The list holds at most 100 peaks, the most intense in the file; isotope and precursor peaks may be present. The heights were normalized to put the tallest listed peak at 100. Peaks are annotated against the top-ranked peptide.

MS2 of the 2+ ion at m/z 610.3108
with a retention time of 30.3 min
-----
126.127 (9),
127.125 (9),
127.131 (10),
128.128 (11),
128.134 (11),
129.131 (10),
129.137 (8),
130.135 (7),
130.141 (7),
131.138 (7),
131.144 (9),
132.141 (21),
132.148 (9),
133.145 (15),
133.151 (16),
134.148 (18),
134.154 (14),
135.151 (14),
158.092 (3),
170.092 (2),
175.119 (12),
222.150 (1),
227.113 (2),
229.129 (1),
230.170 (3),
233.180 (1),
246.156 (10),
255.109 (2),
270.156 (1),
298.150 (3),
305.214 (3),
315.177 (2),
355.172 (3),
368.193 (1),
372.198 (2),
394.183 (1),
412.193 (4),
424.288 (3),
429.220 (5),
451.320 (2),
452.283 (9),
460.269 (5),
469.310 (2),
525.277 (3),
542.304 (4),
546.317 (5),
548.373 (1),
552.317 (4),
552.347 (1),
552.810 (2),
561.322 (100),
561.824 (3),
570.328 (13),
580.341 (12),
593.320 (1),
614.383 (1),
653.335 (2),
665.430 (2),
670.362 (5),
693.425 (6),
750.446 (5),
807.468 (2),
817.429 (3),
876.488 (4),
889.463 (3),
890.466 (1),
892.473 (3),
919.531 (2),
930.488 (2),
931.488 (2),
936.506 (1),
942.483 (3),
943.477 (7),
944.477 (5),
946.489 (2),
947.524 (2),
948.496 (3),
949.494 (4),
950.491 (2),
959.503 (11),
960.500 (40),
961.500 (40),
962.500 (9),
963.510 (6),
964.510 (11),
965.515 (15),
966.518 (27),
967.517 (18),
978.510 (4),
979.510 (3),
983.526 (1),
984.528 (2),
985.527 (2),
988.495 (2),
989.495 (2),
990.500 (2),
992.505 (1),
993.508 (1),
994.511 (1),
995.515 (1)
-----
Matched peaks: 561.322 [precursor-H3PO4^2+], 132.141 [reporter], 134.148 [reporter], 133.151 [reporter], 133.145 [reporter], 134.154 [reporter], 135.151 [reporter], 580.341 [b2], 175.119 [y1], 128.134 [reporter], 128.128 [reporter], 246.156 [y2], 129.131 [reporter], 127.131 [reporter], 132.148 [reporter], 126.127 [reporter], 127.125 [reporter], 452.283 [b1], 131.144 [reporter], 129.137 [reporter], 131.138 [reporter], 130.135 [reporter], 130.141 [reporter], 693.425 [b3], 429.220 [y5-H3PO4], 670.362 [y7-H3PO4], 750.446 [b4], 542.304 [y6-H3PO4], 876.488 [b6-H3PO4], 561.824 [precursor-H3PO4^2+ M+1], 424.288 [a1], 305.214 [intact tag], 158.092 [y1-NH3], 665.430 [a3], 807.468 [b5], 947.524 [b7-H3PO4], 372.198 [y4-H3PO4], 315.177 [y3-H3PO4], 229.129 [y2-NH3], 552.347 [a2]
Matches: {"[+304.2071]-FQLGGS[+79.9663]AR": "very high"}
Modifications: a TMTpro tag on the N-terminus and phosphorylation on S6 | Organism: Homo sapiens | Residues whose order the peaks leave open: none

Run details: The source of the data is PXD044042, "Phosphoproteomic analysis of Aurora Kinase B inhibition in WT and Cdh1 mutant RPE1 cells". The sample originates from Homo sapiens. Experimental condition: strain: RPE1; material: cells; tmt mix: wild type and Cdh1 mutant, barasertib and untreated. The protease used was trypsin. Fragmentation by HCD; spectra measured on Orbitrap Eclipse.